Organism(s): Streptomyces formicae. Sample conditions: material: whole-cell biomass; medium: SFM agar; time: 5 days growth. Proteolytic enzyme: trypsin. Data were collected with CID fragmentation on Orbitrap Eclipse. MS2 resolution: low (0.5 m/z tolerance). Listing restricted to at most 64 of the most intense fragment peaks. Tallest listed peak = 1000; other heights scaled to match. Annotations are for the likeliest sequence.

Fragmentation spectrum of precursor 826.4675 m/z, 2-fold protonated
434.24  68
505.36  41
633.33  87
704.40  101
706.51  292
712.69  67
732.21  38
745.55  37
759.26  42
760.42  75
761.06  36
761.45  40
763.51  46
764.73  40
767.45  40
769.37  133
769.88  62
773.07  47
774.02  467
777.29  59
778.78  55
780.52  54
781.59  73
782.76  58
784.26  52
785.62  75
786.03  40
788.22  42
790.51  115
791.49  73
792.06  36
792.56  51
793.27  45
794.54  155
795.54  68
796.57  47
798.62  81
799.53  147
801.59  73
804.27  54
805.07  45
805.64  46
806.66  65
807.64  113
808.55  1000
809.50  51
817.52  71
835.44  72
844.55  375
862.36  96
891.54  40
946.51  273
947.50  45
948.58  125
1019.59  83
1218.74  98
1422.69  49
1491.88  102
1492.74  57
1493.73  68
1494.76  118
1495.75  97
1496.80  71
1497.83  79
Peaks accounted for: 434.24 is b1; 505.36 is b2; 633.33 is b3; 704.40 is b4; 706.51 is y4; 760.42 is y5-NH3; 761.45 is b5; 774.02 is b11++; 790.51 is a6; 891.54 is y7; 946.51 is b8; 947.50 is b8 iso1; 948.58 is y8; 1019.59 is y9; 1218.74 is y11
Top candidate: [+304.2071]-EAQAGGGAPAK[+304.2071]S (prob. 0.99)
Modifications: a TMTpro tag on the N-terminus and a TMTpro tag on K11; Theoretical neutral mass: 1650.9186 Da; Mass error: +1.1 ppm; Explained intensity: 30%; Bond coverage: 7 of 11; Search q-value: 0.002; Source protein: Transcription termination factor Rho (rho, A0A291QGB5); Residues: 73-84; Peptide ends: one end was not made by the enzyme; Order taken from the database: G6-A8, P9-K11